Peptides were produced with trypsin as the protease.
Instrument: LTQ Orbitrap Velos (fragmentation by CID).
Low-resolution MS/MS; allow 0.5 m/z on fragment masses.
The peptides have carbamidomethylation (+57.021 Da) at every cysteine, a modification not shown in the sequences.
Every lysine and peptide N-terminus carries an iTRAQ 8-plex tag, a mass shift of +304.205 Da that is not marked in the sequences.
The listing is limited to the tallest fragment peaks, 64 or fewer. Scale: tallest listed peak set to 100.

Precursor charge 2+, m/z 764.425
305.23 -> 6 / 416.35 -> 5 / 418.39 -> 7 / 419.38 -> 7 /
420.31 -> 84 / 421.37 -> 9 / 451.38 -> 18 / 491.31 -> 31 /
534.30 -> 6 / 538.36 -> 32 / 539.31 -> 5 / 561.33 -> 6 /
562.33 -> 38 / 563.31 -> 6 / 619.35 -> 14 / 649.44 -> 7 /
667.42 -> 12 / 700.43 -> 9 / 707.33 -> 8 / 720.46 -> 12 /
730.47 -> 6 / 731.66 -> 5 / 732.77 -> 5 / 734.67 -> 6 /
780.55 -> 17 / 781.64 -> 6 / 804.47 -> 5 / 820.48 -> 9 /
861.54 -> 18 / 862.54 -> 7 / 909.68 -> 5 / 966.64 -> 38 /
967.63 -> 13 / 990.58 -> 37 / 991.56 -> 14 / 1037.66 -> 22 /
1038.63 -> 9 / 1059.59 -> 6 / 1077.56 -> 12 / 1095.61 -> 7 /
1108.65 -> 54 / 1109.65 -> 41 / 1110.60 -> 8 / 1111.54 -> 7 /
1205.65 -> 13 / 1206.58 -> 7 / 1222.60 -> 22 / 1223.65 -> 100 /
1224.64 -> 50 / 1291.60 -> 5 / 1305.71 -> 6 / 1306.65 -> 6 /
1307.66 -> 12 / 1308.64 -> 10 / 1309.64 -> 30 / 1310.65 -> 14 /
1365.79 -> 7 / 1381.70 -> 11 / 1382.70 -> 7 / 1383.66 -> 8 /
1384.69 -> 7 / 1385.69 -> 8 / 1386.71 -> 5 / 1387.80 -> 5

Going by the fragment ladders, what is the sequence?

Neutral precursor mass: 1526.835 Da, from m/z 764.425 at charge 2+.

y series, C-terminal end first, starting from the mass of water plus a proton (19.018):
y1 451.38: +432.36 = K(+304.21)
y2 538.36: +86.98 = S
y3 667.42: +129.06 = E
y4 780.55: +113.13 = L/I
y5 909.68: +129.13 = E
y6 966.64: +56.96 = G
y7 1037.66: +71.02 = A
y8 1108.65: +70.99 = A
The gap from the last y ion to the whole peptide (MH+) is 419.19, which corresponds to D with the terminal +304.21

Starting from a proton (1.007), the b series reads from the N-terminus:
b1 420.31: +419.30 = D with the terminal +304.21
b2 491.31: +71.00 = A
b3 562.33: +71.02 = A
b4 619.35: +57.02 = G
b6 861.54: +242.19 = a gap that may be E + L/I, or N + Q (this step gives no order)
b7 990.58: +129.04 = E
b8 1077.56: +86.98 = S
From: last b ion; to: whole peptide (MH+ - H2O); difference: 432.27 = K(+304.21)

The peptide comes out as DAAGELESK, calculated mass 1526.840 Da. These steps cannot tell L from I.

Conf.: confident
Peak assignments:
420.31  b1
421.37  b1 13C
451.38  y1
491.31  b2
534.30  a3
538.36  y2
539.31  y2 13C
562.33  b3
563.31  b3 13C
619.35  b4
649.44  y3-18
667.42  y3
720.46  a5
730.47  b5-18
780.55  y4
781.64  y4 13C
861.54  b6
862.54  b6 13C
909.68  y5
966.64  y6
967.63  y6 13C
990.58  b7
991.56  b7 13C
1037.66  y7
1038.63  y7 13C
1059.59  b8-18
1077.56  b8
1108.65  y8
1109.65  y8 13C